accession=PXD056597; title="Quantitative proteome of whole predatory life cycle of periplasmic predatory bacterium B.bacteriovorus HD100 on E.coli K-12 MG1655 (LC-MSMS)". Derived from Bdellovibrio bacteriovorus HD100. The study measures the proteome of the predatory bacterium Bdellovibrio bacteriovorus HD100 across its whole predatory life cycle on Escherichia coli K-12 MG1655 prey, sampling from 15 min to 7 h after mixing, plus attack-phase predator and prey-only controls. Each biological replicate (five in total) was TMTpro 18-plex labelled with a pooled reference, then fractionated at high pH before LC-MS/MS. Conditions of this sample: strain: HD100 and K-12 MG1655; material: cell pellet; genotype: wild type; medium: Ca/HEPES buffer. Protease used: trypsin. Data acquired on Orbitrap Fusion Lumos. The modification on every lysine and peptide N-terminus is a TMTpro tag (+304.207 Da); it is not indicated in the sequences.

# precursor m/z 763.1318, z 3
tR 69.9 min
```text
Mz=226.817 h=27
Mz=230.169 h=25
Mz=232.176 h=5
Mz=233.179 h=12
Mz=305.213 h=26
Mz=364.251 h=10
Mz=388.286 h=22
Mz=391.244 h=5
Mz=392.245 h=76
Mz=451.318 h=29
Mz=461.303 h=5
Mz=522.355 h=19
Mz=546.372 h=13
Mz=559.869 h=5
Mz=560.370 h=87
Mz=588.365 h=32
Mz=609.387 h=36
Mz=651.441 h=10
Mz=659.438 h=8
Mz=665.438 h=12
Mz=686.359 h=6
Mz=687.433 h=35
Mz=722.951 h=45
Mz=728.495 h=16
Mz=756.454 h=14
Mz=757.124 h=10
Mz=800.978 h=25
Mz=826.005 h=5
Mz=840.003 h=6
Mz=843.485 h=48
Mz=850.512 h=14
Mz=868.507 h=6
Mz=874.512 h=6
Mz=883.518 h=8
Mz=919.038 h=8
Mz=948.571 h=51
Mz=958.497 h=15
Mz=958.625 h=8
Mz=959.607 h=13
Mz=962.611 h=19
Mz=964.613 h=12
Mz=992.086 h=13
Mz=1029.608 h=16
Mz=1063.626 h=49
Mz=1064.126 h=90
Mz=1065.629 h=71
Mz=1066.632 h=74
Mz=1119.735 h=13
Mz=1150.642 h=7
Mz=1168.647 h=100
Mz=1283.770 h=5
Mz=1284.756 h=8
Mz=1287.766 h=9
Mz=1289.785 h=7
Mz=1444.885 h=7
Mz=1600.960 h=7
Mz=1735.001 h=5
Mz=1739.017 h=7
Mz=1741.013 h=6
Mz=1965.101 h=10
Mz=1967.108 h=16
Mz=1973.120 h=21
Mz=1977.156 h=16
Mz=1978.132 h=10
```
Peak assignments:
mz,ion
305.213,cleaved tag
364.251,a1
392.245,b1
451.318,y1
461.303,a2
522.355,y2
560.370,b5²⁺
588.365,b3
609.387,y3
659.438,a4
665.438,b7²⁺
687.433,b4
722.951,b8²⁺
728.495,PVVK internal
756.454,y4
757.124,precursor-H2O³⁺
800.978,y9²⁺
840.003,b10²⁺
843.485,y5
850.512,y10²⁺
874.512,b11-H2O²⁺
883.518,b11²⁺
919.038,b12²⁺
948.571,y12²⁺
1119.735,b5
1150.642,y8-H2O
1168.647,y8
1444.885,b8
1600.960,y9
Shortlist:
1. SPVVKPLDSFSAK (0.99)
Monoisotopic mass: 2286.3769 Da
Mass error: -1.5 ppm
Intensity explained: 54%
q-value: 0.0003
Protein match: Predicted Zn-dependent protease (Bd0700, Q6MPY8)
Location: 106-118
Protein's organism: Bdellovibrio bacteriovorus
Order taken from the database: P2-V3, P6-L7